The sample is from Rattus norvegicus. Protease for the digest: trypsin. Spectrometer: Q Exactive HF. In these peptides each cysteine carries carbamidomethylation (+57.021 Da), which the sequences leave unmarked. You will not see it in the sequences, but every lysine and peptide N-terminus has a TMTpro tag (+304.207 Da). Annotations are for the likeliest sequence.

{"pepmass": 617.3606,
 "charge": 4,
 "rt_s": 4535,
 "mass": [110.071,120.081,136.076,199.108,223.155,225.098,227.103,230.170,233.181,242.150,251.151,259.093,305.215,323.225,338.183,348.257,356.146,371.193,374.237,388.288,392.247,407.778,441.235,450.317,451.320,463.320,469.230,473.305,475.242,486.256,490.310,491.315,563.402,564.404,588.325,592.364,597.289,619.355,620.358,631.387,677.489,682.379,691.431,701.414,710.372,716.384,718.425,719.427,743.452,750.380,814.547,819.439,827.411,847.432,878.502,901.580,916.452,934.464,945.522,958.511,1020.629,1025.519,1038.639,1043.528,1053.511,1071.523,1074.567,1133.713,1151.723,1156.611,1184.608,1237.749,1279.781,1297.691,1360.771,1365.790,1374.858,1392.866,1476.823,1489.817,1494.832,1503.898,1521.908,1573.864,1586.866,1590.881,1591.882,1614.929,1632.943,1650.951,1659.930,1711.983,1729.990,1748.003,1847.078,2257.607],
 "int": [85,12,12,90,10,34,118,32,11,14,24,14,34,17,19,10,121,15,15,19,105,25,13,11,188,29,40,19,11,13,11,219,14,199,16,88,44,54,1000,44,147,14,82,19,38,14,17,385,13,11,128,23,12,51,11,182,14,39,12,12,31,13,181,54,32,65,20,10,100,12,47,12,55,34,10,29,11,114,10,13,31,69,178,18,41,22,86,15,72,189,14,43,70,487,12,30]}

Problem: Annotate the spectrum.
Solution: b(3) at 620.358; y(12) at 1748.003; b(4) at 719.427; b(2) at 491.315; y(2) at 564.404; y(11) at 1650.951; y(1) at 451.320; y(5) at 901.580; y(6) at 1038.639; y(10) at 1521.908; y(3) at 677.489; y(4) at 814.547; internal PEE at 356.146; internal PE at 227.103; y(9) at 1392.866; b(1) at 392.247; y(7) at 1151.723; internal PE-CO at 199.108; a(3) at 592.364; H immonium at 110.071; a(4) at 691.431; y(11)-H2O at 1632.943; y(12)-H2O at 1729.990; y(10)-H2O at 1503.898; y(8) at 1279.781; y(8)-H2O 2+ at 631.387; internal PEELQ at 597.289; internal PEEL at 469.230; internal PEELQL at 710.372; b(9)-H2O at 1297.691; internal HS at 225.098; intact tag at 305.215; y(6)-H2O at 1020.629; a(2) at 463.320; y(4) 2+ at 407.778; internal LH at 251.151; b(7) at 1074.567; b(4)-H2O at 701.414; b(2)-H2O at 473.305; internal LHS at 338.183; internal ELQ at 371.193; internal LQ at 242.150; internal EE at 259.093; b(6) at 945.522; y(13) at 1847.078; internal LHSH at 475.242; y(9)-H2O at 1374.858; internal LH-CO at 223.155; y(7)-H2O at 1133.713

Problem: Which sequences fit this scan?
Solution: SVEVPEELQLHSHLLK
Confidence: 0.99

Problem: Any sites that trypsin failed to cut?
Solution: There are none.

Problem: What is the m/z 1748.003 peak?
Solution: The ion observed at m/z 1748.003 is y(12). It represents the last 12 residues (PEELQLHSHLLK), charge 1+.